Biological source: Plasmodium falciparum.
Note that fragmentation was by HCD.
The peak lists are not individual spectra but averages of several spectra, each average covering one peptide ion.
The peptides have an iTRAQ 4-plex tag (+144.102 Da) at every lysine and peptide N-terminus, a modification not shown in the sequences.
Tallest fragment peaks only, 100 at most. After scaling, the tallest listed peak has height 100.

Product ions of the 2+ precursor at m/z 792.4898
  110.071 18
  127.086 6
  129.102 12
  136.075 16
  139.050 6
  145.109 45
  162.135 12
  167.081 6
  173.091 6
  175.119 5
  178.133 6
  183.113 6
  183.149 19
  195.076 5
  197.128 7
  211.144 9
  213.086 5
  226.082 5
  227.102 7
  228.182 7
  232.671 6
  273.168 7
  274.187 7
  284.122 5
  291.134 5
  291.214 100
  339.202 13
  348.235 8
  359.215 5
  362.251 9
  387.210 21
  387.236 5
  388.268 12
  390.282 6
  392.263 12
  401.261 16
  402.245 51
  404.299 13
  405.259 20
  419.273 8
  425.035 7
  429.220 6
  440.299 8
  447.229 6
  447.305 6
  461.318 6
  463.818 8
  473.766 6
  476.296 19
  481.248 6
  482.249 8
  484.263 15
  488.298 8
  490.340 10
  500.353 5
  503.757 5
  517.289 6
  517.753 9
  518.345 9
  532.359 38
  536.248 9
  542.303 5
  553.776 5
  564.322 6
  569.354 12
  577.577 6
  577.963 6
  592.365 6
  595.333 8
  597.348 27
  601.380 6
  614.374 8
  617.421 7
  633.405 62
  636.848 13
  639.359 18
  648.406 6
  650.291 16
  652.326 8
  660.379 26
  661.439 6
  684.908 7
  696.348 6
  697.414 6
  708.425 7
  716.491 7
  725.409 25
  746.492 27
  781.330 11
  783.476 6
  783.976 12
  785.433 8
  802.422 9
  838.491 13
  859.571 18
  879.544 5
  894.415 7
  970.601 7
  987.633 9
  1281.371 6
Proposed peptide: QNPIQLLTLQK
Certainty: 99%
Modifications: only the fixed ones; Molecular formula: C66[13C]6H126N18[15N]2O19; Share of listed intensity explained: 46%; Bond coverage: 10 of 10
Marked peaks: 291.214 [y1 +K]; 419.273 [y2 +Q]; 532.359 [y3 +L]; 633.405 [y4 +T]; 746.492 [y5 +L]; 859.571 [y6 +L]; 987.633 [y7 +Q]; 273.168 [b1 +Q]; 387.210 [b2 +N]; 484.263 [b3 +P]; 597.348 [b4 +I]; 725.409 [b5 +Q]; 838.491 [b6 +L]; 274.187 [y1-NH3]; 401.261 [y2-H2O]; 402.245 [y2-NH3]; 970.601 [y7-NH3]; 359.215 [a2]; 569.354 [a4]; 697.414 [a5]; 783.976 [prec-NH3²⁺]; 339.202 [internal PIQ]; 145.109 [whole tag]